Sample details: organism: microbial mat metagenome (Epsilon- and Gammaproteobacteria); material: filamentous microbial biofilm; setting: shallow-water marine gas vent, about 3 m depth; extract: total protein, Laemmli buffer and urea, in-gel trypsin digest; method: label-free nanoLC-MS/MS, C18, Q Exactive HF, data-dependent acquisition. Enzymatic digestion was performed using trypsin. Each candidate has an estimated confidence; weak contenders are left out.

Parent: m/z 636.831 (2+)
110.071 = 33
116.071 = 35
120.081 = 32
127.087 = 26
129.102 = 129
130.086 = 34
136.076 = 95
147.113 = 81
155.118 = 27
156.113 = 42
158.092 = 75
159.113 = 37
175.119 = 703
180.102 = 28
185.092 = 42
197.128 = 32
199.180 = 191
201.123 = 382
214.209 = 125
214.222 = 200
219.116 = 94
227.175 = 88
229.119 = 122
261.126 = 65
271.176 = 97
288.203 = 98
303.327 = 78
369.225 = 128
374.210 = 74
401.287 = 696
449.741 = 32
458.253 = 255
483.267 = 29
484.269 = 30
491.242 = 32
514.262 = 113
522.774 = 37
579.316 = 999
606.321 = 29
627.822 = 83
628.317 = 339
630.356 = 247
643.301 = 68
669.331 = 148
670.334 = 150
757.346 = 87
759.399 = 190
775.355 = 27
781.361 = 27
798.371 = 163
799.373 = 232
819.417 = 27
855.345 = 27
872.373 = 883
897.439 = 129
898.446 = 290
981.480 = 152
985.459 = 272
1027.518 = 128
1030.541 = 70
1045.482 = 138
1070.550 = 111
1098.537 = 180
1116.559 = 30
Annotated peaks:
y1 +R	175.119
y2 +L	288.203
y3 +I	401.287
y6 +GGD	630.356
y7 +E	759.399
y8++ +R	458.253
y9++ +E	522.774
y10++ +L	579.316
b2 +DL	229.119
b4 +ER	514.262
b5 +E	643.301
b7 +GG	757.346
b8 +D	872.373
b9 +I	985.459
b10 +L	1098.537
y1-NH3	158.092
y2-NH3	271.176
y8-NH3++	449.741
y9-NH3	1027.518
b8-NH3	855.345
a2	201.123
a10	1070.550
prec-H2O++	627.822
prec-NH3++	628.317
int(IL-CO)	199.180
int(IL)	227.175
Suggested sequence: DLEREGGDILR, probability 99%
Monoisotopic mass: 1271.6470 Da
Share of listed intensity explained: 67%
Cleavages seen: 9 of 10
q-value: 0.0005